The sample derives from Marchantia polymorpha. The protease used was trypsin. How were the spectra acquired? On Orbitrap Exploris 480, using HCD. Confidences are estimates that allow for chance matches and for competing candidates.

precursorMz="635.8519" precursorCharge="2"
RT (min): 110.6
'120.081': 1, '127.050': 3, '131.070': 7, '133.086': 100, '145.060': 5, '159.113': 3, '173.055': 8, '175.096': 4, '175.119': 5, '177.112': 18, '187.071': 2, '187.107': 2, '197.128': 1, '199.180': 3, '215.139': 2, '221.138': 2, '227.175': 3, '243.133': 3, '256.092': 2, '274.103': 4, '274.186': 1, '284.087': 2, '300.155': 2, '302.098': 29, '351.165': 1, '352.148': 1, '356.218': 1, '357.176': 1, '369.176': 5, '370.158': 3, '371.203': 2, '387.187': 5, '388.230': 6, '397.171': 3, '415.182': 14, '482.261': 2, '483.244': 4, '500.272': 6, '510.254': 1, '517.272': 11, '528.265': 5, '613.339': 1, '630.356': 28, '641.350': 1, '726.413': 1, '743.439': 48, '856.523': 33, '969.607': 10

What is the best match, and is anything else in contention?
EGDLLRKFHR
Conf.: 90%

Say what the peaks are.
y1	175.12
y5	743.44
y6	856.52
y7	969.61
b2	187.07
b3	302.10
b4	415.18
b5	528.27
y5-NH3	726.41
b3-H2O	284.09
b4-H2O	397.17
b5-H2O	510.25
a3	274.10
a4	387.19
a5	500.27
F immonium	120.08